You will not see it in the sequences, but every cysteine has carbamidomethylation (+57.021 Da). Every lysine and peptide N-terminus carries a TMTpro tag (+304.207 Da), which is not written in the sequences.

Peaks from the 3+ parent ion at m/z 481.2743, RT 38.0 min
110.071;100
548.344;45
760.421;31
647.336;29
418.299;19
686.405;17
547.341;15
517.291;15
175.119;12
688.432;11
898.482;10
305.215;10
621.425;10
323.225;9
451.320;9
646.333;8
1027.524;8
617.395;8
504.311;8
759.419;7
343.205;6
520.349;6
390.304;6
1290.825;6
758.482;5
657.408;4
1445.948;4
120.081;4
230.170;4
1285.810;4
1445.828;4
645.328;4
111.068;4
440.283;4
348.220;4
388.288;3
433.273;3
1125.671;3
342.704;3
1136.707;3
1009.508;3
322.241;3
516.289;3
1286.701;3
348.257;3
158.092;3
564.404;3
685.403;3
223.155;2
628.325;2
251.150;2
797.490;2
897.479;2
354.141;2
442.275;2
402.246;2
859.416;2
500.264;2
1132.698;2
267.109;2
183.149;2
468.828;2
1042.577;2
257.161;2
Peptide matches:
- LEHLENQVR (confidence 99%)
PTMs: only the fixed ones
Calculated monoisotopic mass: 1440.8010 Da
Precursor error: +0.1 ppm
Matched intensity: 35%
Source protein: Bri3 binding protein (Bri3bp, Q5U3Z5)
Protein's organism: Rattus norvegicus
Neutral mass: 1440.801 Da
Residues the ladder does not order: Q7-V8
Peaks accounted for:
- 110.07: imm H
- 158.09: y1-NH3+
- 175.12: y1+
- 257.16: y2-NH3+
- 305.22: whole tag
- 342.70: b3++
- 390.30: a1+
- 402.25: y3+
- 418.30: b1+
- 516.29: y4+
- 547.34: b2+
- 645.33: y5+
- 797.49: b4+

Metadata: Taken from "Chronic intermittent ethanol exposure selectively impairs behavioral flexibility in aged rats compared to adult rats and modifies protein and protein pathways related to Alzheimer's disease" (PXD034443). Organism of origin: Rattus norvegicus. Sample conditions: material: hippocampus; time: young adult (8 weeks old at start); tmt mix: ethanol gavage and water gavage rats; fraction: 20. Protease: trypsin. Data were collected on Q Exactive HF.